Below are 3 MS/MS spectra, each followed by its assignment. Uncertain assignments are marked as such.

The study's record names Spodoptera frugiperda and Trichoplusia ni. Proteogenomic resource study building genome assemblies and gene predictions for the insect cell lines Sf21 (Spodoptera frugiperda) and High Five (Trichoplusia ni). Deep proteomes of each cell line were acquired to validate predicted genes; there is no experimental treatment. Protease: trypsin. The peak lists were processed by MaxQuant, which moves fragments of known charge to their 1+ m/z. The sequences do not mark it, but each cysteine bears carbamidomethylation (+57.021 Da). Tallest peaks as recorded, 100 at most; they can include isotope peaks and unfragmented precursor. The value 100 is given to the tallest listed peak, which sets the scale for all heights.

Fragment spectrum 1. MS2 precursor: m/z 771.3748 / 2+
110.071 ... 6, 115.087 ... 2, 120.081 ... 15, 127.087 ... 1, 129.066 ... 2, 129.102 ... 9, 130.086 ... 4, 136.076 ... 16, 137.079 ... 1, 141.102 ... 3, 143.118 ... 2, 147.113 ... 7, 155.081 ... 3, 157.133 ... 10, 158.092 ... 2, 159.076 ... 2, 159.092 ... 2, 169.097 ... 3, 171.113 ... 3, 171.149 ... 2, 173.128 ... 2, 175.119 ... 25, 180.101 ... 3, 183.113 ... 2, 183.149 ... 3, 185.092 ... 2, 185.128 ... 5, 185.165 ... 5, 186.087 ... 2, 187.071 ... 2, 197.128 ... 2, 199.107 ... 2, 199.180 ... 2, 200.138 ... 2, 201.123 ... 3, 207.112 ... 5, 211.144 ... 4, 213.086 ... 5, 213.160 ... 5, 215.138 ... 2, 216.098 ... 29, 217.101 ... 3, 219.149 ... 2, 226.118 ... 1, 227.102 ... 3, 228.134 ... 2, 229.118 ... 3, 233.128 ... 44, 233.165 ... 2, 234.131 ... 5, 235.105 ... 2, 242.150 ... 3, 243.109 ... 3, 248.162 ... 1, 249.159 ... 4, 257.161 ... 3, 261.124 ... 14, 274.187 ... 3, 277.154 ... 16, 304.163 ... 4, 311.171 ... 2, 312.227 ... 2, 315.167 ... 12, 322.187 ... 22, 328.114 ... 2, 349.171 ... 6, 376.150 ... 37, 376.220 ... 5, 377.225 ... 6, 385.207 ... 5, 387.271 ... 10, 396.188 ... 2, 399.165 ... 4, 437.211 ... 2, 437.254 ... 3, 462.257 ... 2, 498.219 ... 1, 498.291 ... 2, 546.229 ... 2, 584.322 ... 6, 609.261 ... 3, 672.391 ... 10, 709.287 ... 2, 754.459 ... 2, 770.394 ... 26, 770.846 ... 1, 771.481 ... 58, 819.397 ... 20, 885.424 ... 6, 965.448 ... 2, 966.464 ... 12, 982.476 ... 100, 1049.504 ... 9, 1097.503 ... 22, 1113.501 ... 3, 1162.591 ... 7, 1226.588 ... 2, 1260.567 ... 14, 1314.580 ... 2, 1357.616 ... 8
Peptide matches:
- LAPYDPDWFYVR [0.99]
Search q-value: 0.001
Neutral mass: 1540.735 Da
Order not shown by the fragments: L1-A2, D7-W8
Peak assignments:
mz,ion
120.081,Imm-F
136.076,Imm-Y
137.079,Imm-Y isotope
157.133,a2
158.092,y1-NH3
159.092,Imm-W
175.119,y1
185.128,b2
257.161,y2-NH3
274.187,y2
328.114,int. DPD
376.150,int. PYD
399.165,int. PDW
437.254,y3
584.322,y4
885.424,y6
965.448,y7-NH3
982.476,y7
1097.503,y8
1260.567,y9
1357.616,y10

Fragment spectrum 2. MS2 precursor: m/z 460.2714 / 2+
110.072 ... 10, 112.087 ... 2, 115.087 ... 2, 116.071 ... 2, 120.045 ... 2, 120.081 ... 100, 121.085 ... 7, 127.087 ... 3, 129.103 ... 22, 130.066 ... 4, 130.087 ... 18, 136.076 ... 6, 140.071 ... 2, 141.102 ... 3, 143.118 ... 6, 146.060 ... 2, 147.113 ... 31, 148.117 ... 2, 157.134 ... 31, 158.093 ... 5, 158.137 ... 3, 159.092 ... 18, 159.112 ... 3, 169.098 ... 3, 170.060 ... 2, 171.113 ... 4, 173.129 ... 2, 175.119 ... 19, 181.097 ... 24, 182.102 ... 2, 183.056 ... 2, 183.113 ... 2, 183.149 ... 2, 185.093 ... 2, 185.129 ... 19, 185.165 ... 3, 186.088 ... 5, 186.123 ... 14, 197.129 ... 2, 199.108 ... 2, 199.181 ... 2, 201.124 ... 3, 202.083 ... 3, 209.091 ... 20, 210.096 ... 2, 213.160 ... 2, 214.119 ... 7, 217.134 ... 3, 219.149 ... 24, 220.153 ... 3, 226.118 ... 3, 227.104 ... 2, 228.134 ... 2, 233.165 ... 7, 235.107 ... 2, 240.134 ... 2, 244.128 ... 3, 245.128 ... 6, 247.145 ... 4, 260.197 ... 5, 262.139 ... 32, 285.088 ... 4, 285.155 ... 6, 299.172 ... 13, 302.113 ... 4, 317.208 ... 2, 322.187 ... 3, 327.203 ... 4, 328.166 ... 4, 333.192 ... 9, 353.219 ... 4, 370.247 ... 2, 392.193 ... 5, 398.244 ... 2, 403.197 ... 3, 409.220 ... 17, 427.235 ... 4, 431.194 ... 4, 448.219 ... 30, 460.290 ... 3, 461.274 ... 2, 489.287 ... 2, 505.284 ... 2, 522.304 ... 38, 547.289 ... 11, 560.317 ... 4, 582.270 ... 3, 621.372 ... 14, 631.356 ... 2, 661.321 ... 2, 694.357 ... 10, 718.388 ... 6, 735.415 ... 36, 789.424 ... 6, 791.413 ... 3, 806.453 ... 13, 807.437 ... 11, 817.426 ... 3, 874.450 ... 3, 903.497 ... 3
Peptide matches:
- LANVLFSR [0.55]
- ALNVLSFR [0.40]
Neutral mass: 918.528 Da
Peak assignments (best match):
mz,ion
112.087,Imm-R-NH3
120.081,Imm-F
121.085,Imm-F isotope
157.134,a2
158.093,y1-NH3
158.137,a2 isotope
175.119,y1
185.129,b2
185.165,int. VL-CO
186.088,int. AN
186.123,int. NV-CO
213.160,int. VL
214.119,int. NV
235.107,int. FS
245.128,y2-NH3
285.155,int. ANV
299.172,b3
327.203,int. NVL
370.247,a4
392.193,y3-NH3
398.244,b4
409.220,y3
522.304,y4
621.372,y5
718.388,y6-NH3
735.415,y6
789.424,y7-NH3
806.453,y7

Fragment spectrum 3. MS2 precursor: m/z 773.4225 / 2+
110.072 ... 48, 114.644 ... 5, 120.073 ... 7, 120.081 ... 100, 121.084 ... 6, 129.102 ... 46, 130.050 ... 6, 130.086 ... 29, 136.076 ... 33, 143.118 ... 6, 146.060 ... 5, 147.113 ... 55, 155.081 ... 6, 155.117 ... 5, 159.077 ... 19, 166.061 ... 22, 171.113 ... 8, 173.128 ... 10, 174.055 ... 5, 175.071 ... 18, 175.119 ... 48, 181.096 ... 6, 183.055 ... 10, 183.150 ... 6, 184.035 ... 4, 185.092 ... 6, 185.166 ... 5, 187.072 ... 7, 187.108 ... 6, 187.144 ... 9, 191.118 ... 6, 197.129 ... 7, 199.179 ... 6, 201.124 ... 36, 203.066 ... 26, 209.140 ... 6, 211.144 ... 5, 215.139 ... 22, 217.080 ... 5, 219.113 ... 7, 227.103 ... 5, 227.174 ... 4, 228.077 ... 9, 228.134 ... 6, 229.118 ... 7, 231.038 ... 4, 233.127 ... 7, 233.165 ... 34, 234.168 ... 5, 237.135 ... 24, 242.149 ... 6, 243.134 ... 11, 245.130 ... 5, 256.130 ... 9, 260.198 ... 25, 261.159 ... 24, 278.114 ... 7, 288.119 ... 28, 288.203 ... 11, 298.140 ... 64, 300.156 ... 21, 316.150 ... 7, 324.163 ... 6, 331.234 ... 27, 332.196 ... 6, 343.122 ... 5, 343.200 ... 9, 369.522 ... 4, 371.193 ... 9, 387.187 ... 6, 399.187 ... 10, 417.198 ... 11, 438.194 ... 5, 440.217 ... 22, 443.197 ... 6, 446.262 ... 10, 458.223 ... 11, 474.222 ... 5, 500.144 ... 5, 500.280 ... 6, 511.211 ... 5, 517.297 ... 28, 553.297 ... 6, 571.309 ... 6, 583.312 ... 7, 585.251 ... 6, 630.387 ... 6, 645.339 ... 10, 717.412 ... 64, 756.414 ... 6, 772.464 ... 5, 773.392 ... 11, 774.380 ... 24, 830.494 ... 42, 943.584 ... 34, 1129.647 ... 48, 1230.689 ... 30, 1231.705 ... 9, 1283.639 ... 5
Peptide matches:
- N(deam)SITGEIISLADAIK [0.99]
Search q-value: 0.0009
Neutral mass: 1544.830 Da
Order not shown by the fragments: N1-S2
Peak assignments:
mz,ion
129.102,y1-H2O
130.086,y1-NH3
147.113,y1
175.071,a2
203.066,b2
260.198,y2
288.119,int. TGE
298.140,b3-H2O
300.156,int. GEI
316.150,b3
331.234,y3
371.193,int. LADA
387.187,int. SLAD
399.187,b4-H2O
417.198,b4
446.262,y4
474.222,b5
500.280,y5-NH3
517.297,y5
585.251,b6-H2O
630.387,y6
717.412,y7
830.494,y8
943.584,y9
1129.647,y11
1230.689,y12